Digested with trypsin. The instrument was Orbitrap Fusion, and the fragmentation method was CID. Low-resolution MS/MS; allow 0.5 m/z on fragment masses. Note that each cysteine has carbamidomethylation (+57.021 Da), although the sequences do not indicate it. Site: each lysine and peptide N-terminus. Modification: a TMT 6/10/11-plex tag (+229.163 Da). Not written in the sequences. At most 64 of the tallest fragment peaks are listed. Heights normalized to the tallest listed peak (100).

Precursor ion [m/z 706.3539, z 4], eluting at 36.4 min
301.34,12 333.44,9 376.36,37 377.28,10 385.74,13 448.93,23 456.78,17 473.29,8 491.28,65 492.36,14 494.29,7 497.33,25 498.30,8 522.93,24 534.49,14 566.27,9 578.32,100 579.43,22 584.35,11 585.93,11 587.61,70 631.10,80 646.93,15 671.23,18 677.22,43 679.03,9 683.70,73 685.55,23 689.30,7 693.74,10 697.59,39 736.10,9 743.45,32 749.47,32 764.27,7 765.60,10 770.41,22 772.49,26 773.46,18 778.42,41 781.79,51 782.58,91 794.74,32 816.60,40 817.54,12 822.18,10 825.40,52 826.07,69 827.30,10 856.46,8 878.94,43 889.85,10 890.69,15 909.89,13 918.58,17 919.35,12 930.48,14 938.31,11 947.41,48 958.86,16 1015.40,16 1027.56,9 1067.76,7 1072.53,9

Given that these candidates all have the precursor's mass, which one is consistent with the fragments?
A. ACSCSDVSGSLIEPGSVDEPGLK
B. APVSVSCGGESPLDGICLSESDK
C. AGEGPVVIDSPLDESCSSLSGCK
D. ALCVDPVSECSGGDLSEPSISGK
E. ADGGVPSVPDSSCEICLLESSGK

B, which is APVSVSCGGESPLDGICLSESDK.

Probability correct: 99%
Identified fragments: {"578.32": "y3", "631.10": "b11^2+", "491.28": "y2", "825.40": "y13^2+", "781.79": "y12^2+", "947.41": "y16^2+", "878.94": "b16^2+", "376.36": "y1", "794.74": "y5", "497.33": "b3", "579.43": "y3 M+1", "770.41": "b6", "918.58": "y15^2+", "958.86": "b17^2+", "1015.40": "b18^2+", "930.48": "b7", "492.36": "y2 M+1", "534.49": "y7^2+", "301.34": "b1", "584.35": "b4", "377.28": "y1 M+1", "889.85": "y14^2+", "822.18": "b15^2+", "736.10": "b13^2+", "498.30": "b3 M+1", "473.29": "y2-18", "689.30": "y4-18", "494.29": "b8^2+", "1067.76": "y7"}